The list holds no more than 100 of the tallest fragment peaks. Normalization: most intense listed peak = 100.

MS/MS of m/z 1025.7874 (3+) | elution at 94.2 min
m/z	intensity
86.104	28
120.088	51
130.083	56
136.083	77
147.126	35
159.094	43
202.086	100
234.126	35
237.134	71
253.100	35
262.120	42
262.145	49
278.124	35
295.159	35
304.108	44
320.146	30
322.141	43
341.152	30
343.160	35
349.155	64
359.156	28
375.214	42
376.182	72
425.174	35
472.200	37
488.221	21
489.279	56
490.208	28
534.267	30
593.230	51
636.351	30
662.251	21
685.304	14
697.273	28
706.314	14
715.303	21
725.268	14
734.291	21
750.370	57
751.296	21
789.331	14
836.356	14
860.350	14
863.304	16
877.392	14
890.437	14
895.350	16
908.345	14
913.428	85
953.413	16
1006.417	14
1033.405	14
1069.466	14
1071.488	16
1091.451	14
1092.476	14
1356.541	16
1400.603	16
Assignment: SNFFNSASDVWTYGVGMDALYNFINDK
Certainty: 0.90
Close rivals: none
PTMs: none
Formula: C140H195N33O44S
Share of listed intensity explained: 50%
Cleavages seen: 12 of 26
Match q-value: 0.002
Measured neutral mass: 3074.340 Da
Peaks accounted for: b2+ = 202.086; y7+ = 913.428; y3+ = 376.182; b3+ = 349.155; y6+ = 750.370; y1-NH3+ = 130.083; y4+ = 489.279; b5-NH3+ = 593.230; y2+ = 262.145; imm W = 159.094; internal-TYG = 322.141; internal-NF = 262.120; internal-IND = 343.160; internal-NF-CO = 234.126; y5+ = 636.351; y3-NH3+ = 359.156; b6+ = 697.273; internal-SDVW = 488.221; b7-NH3+ = 751.296; y12+ = 1400.603; b12+ = 1356.541; b10+ = 1069.466

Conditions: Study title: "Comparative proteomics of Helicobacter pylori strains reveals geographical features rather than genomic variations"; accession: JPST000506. Sample conditions: organism: Helicobacter pylori. Proteins were proteolysed with trypsin.